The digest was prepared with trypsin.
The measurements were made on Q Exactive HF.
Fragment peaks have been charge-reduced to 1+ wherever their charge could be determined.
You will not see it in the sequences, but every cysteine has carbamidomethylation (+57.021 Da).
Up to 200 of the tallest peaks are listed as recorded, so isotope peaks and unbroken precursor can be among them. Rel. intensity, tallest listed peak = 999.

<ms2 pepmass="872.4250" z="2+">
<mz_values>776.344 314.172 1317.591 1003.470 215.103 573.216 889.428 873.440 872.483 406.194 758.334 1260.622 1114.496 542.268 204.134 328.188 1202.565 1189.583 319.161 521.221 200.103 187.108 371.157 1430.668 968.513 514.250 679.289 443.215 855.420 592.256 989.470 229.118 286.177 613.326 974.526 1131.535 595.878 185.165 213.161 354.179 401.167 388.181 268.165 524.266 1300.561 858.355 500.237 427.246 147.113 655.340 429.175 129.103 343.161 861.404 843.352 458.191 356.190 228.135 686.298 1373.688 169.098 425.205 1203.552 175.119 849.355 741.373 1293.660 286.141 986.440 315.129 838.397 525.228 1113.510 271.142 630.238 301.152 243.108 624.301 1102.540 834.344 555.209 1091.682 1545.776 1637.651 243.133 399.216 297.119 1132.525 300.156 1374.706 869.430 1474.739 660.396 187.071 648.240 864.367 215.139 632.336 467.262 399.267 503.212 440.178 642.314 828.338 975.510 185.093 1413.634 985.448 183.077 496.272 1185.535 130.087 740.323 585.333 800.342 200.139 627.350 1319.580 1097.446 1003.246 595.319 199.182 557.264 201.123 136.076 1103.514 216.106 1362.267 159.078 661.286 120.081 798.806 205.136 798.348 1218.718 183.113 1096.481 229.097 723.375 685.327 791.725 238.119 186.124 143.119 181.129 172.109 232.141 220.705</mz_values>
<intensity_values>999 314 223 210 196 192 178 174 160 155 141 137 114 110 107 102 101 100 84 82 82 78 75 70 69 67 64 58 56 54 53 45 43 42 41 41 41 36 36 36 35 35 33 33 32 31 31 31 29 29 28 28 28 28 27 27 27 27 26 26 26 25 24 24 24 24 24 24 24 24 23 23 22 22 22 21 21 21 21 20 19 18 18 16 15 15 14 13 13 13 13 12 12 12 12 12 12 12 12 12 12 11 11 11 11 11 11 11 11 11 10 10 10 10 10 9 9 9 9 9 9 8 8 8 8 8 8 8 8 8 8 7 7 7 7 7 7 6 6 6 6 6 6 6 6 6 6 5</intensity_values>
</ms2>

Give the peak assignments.
147.113 -> y(1) +K; 204.134 -> y(2) +G; 319.161 -> y(3) +N[+0.9840]; 406.194 -> y(4) +S; 521.221 -> y(5) +D; 592.256 -> y(6) +A; 679.289 -> y(7) +S; 776.344 -> y(8) +P; 889.428 -> y(9) +L; 1003.470 -> y(10) +N; 1131.535 -> y(11) +Q; 1202.565 -> y(12) +A; 1317.591 -> y(13) +D; 1430.668 -> y(14) +L; 215.103 -> b(2) +VD; 314.172 -> b(3) +V; 613.326 -> b(6) +LDA; 741.373 -> b(7) +Q; 855.420 -> b(8) +N; 968.513 -> b(9) +L; 129.103 -> y(1)-H2O; 130.087 -> y(1)-NH3; 186.124 -> y(2)-H2O; 301.152 -> y(3)-H2O; 388.181 -> y(4)-H2O; 503.212 -> y(5)-H2O; 758.334 -> y(8)-H2O; 986.440 -> y(10)-NH3; 1113.510 -> y(11)-H2O; 1114.496 -> y(11)-NH3; 557.264 -> y(11)-H2O++; 1185.535 -> y(12)-NH3; 1300.561 -> y(13)-NH3; 524.266 -> b(5)-H2O; 723.375 -> b(7)-H2O; 838.397 -> b(8)-NH3; 187.108 -> a(2); 286.177 -> a(3); 159.078 -> internal SA; 172.109 -> internal AQ-CO; 185.093 -> internal PS; 185.165 -> internal VL-CO; 187.071 -> internal DA; 200.103 -> internal AQ; 200.139 -> internal NL-CO; 201.123 -> internal LD-CO; 213.161 -> internal VL; 228.135 -> internal NL; 229.118 -> internal LD; 243.108 -> internal QN; 300.156 -> internal LDA; 315.129 -> internal DAQ; 328.188 -> internal DVL; 371.157 -> internal PSAD; 429.175 -> internal DAQN; 443.215 -> internal DVLD; 458.191 -> internal PSADS; 573.216 -> internal PSADSN[+0.9840]; 205.136 -> y(2) M+1; 216.106 -> b(2) M+1

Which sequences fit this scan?
1. VDVLDAQNLPSADSN[+0.9840]GK - confident

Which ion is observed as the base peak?
m/z 776.344 is assigned as y(8), that is, the last 8 residues (PSADSNGK), charge 1+.